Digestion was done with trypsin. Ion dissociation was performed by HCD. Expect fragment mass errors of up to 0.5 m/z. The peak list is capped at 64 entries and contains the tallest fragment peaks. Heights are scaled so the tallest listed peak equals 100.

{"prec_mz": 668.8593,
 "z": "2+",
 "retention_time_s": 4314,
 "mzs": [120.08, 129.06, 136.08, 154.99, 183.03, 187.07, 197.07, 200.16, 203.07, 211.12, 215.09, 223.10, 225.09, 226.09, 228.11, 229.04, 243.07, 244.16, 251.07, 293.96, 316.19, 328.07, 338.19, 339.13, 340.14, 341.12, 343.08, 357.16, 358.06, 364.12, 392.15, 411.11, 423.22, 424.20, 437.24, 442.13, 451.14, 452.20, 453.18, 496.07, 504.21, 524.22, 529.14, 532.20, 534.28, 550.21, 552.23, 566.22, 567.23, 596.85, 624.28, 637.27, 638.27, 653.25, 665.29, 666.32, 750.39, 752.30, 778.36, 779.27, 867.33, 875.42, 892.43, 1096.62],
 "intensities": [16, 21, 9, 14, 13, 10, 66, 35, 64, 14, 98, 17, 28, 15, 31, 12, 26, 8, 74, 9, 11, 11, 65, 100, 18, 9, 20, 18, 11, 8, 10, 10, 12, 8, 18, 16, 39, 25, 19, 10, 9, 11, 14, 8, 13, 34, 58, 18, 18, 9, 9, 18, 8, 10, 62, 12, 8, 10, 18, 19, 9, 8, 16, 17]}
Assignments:
203.07 y2
215.09 a2
225.09 b2-H2O
243.07 b2
316.19 y3
339.13 b3-H2O
357.16 b3
442.13 a4
453.18 y4 or b4-NH3
566.22 y5
567.23 b5-H2O
653.25 y6
752.30 y7
867.33 y8
Assignment: ELNLDVSIHLPS (99%)
Mass error: +0.5 ppm
Backbone bonds with an ion: 8 of 11
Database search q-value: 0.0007
Measured neutral mass: 1335.704 Da
Stretches of unproven order: E1-L2, I8-H9, P11-S12